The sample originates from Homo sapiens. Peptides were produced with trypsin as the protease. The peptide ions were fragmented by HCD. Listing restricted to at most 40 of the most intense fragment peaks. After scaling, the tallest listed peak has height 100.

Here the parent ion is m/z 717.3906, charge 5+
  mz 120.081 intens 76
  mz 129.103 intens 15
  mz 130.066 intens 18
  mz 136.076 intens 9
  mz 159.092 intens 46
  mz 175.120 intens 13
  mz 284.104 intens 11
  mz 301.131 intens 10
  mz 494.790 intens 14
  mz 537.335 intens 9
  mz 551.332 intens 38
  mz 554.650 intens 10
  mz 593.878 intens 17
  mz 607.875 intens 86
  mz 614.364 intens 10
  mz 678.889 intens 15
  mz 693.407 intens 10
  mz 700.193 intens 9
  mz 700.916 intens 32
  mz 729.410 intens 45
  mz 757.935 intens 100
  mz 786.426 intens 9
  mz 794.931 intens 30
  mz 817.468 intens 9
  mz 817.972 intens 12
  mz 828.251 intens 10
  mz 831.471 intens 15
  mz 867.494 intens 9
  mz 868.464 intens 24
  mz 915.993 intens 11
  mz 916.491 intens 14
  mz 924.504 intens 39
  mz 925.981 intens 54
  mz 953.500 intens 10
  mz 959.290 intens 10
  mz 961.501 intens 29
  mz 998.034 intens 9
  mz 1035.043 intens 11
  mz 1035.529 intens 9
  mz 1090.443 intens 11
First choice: RRKYVVGELIWNFADFMTEQSPTRVLGNKK
How sure: highly likely, 90%
Modified residues: none; Monoisotopic mass: 3581.8929 Da; Explained intensity: 80%; Bonds covered: 12 of 29; Organism: Homo sapiens; Observed mass: 3581.917 Da
Matched peaks: immonium F at 120.081, y1-H2O at 129.103, immonium Y at 136.076, immonium W at 159.092, internal WN at 301.131, b8^2 at 494.790, b9^2 at 551.332, b13^3 at 554.650, b10^2 at 607.875, y11^2 at 614.364, y12^2 at 678.889, b11^2 at 700.916, y13^2 at 729.410, b12^2 at 757.935, y14^2 at 794.931, b13^2 at 831.471, y15^2 at 868.464, b15-NH3^2 at 915.993, b15-NH3^2 M+1 at 916.491, b15^2 at 924.504, y16^2 at 925.981, y17^2 at 961.501, b16^2 at 998.034